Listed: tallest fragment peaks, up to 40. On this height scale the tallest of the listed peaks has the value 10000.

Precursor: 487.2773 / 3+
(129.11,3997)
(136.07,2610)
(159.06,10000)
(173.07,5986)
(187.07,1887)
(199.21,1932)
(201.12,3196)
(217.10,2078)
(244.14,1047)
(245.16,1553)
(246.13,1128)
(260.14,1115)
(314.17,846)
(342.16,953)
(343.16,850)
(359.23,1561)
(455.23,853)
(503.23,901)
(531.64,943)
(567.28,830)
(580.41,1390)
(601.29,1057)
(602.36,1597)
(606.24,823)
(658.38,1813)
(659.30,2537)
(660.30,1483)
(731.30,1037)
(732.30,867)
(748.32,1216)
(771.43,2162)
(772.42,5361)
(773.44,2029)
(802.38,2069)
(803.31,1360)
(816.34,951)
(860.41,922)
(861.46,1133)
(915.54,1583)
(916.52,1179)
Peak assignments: 260.14 -> y2; 503.23 -> y4; 602.36 -> y5; 731.30 -> y6; 802.38 -> y7; 915.54 -> y8; 531.64 -> y9 2+; 580.41 -> y10 2+; 187.07 -> b2; 658.38 -> b6; 601.29 -> b11 2+; 129.11 -> y1-H2O; 159.06 -> a2; 803.31 -> y7 M+1; 916.52 -> y8 M+1
Proposed sequence: SVNPFLAEVDKLK (confidence 0.99)
Modifications: none
Chemical formula: C67H110N16O20
Precursor mass error: +1.3 ppm
Explained intensity: 42%
Cleavages seen: 9 of 12
Measured neutral mass: 1458.810 Da
Order not fixed by the main ion series: S1-V2, D10-K11, L12-K13

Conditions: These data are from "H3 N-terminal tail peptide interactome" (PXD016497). Organism of origin: Xenopus laevis. Conditions of this sample: material: egg extract; extract: biotinylated H3.3 N-terminal tail peptide pull-down, streptavidin beads. The digestion used trypsin. Fragmentation by HCD; spectra measured on Orbitrap Fusion. Fragment masses are of low resolution, good to about 0.5 m/z.